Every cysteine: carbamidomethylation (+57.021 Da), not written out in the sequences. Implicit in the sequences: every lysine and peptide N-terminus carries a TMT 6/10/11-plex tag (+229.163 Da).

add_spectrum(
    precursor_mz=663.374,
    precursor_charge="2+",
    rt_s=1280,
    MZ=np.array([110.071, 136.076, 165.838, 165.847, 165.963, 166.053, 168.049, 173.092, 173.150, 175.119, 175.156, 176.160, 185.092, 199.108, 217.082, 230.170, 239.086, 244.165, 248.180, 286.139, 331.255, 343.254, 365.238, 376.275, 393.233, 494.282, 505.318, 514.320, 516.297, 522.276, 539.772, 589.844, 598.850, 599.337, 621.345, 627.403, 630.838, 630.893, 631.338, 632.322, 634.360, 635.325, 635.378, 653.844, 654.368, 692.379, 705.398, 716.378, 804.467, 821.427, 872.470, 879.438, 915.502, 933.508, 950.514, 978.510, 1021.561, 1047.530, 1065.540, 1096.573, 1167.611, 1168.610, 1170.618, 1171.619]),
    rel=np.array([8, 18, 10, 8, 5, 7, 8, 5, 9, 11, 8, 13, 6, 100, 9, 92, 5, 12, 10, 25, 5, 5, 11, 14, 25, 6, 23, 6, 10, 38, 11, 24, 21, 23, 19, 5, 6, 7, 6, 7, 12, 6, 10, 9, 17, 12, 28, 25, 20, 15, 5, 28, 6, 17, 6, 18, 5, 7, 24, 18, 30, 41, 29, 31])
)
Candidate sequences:
* YEVAEKE | 0.99
Mods: only the fixed ones
Chemical formula: C54[13C]8H98N10[15N]2O19
Matched intensity: 36%
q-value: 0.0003
Protein: Response regulator (E8L03_08795, A0ABX6NFE6)
Protein positions: 220-226
Precursor neutral mass: 1324.733 Da
Order taken from the database: none
Annotated peaks: 230.170 is whole tag, 522.276 is b2, 705.398 is y4, 393.233 is b1, 589.844 is b6^2+, 505.318 is y2, 804.467 is y5, 621.345 is b3, 136.076 is Imm-Y, 933.508 is y6, 654.368 is precursor-18^2+, 821.427 is b5, 634.360 is y3, 692.379 is b4, 365.238 is a1, 494.282 is a2, 915.502 is y6-18

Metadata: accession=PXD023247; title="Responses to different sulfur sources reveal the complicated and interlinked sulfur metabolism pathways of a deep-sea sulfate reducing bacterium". The analysed material came from Oceanidesulfovibrio marinus. Experimental condition: run type: fraction series; strain: CS1; material: cells. The digesting enzyme was trypsin. Run on Q Exactive Plus, fragmented with HCD.